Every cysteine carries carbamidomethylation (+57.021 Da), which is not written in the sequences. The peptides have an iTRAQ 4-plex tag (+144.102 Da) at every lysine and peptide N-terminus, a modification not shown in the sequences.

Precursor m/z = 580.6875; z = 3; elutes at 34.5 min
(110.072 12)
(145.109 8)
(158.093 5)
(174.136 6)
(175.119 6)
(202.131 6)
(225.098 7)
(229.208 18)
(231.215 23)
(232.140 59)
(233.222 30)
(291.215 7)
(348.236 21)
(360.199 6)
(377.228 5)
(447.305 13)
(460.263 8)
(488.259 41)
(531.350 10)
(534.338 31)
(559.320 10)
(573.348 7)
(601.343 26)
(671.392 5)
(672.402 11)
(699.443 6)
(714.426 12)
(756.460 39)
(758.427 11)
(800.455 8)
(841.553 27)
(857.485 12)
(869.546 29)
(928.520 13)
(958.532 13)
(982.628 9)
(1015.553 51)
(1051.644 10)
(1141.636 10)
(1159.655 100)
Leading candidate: NKPAGIISHSVGK
ID confidence: near certain, 99%
Chemical formula: C69[13C]9H134N21[15N]3O20; Explained intensity: 33%; Bond coverage: 10 of 12; Stretches of unproven order: N1-K2, P3-A4
Identified fragments: 110.072 immonium H | 145.109 whole tag | 291.215 y1 | 348.236 y2 | 447.305 y3 | 531.350 b2 | 534.338 y4 | 671.392 y5 | 699.443 b4 | 756.460 b5 | 758.427 y6 | 841.553 a6 | 869.546 b6 | 982.628 b7 | 1051.644 b8-H2O

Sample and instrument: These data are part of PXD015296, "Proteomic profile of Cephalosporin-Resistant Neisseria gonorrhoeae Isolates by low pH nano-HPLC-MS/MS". Sampled organism(s): Neisseria gonorrhoeae. Recorded for this sample: material: cells; medium: GC agar; time: 20 h growth; extract: whole-cell lysate, tryptic peptides; itraq channels: reference strain ATCC 49226 (114) and three cephalosporin-resistant clinical isolates (115, 116, 117). Protease for the digest: trypsin. Data acquired on Q Exactive.